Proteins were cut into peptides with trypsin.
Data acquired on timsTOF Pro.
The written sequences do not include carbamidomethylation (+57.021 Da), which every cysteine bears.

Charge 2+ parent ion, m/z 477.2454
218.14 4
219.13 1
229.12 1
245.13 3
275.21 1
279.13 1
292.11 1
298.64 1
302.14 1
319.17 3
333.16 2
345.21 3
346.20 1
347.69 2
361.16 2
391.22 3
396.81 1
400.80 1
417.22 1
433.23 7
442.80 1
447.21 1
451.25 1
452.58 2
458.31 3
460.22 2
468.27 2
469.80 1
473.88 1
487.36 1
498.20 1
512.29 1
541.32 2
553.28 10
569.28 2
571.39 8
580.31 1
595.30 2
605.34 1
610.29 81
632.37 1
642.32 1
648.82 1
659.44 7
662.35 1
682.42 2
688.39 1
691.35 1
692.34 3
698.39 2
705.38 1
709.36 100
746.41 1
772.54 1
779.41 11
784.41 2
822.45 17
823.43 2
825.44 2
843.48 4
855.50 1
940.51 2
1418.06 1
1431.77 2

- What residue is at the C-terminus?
  Arginine (R)

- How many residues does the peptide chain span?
  9 residues in total.

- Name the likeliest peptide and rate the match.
  * MLVGYASGR [very high, 99%]

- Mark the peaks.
  y7+ at 709.36, y6+ at 610.29, y8+ at 822.45, y5+ at 553.28, b2+ at 245.13, y3+ at 319.17, y7-NH3+ at 692.34, y7-H2O+ at 691.35

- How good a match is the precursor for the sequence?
  Error -4.0 ppm vs. calculated m/z 477.2473.

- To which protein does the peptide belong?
  Hydrogenase (BKM63_22915, A0A1J7CJ95), residues 392 to 400.

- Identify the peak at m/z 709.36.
  m/z 709.36: y7+, the last 7 residues (VGYASGR), charge 1+.